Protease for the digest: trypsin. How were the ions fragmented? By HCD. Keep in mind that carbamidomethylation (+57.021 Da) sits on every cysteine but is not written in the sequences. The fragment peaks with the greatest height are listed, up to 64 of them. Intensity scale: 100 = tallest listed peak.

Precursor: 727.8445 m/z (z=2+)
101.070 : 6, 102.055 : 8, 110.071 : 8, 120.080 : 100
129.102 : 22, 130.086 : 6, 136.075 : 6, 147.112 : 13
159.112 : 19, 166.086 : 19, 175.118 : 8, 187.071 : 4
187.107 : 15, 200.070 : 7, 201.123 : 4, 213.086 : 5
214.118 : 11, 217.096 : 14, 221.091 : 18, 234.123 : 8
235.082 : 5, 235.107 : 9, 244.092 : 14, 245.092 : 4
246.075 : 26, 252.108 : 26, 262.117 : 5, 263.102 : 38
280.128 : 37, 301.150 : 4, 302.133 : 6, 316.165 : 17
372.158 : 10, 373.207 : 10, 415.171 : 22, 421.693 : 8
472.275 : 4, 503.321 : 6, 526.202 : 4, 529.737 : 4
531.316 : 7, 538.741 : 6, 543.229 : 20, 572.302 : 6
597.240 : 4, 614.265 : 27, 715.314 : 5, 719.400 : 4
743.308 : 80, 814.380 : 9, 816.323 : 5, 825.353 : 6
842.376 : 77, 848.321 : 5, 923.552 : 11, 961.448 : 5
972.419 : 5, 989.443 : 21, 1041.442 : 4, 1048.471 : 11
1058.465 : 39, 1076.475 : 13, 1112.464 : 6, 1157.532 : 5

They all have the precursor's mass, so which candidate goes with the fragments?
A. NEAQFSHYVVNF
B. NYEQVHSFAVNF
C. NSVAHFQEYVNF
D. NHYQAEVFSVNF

Answer D: NHYQAEVFSVNF. b and y ions matched: 5 for A, 4 for B, 5 for C and 13 for D.

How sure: 90%
Peak identities:
101.070 Q immonium
102.055 E immonium
110.071 H immonium
120.080 F immonium
136.075 Y immonium
159.112 int SV-CO
166.086 y1
187.107 int SV
214.118 int VN
217.096 int FS-H2O
235.082 b2-NH3
235.107 int FS
252.108 b2
262.117 y2-H2O
263.102 y2-NH3
280.128 y2
301.150 int SVN
372.158 b6 2+
415.171 b3
421.693 b7 2+
526.202 b4-NH3
529.737 b9-H2O 2+
538.741 b9 2+
543.229 b4
597.240 b5-NH3
614.265 b5
715.314 a6
743.308 b6
814.380 a7
825.353 b7-NH3
842.376 b7
961.448 a8
972.419 b8-NH3
989.443 b8
1058.465 b9-H2O
1076.475 b9
1157.532 b10-H2O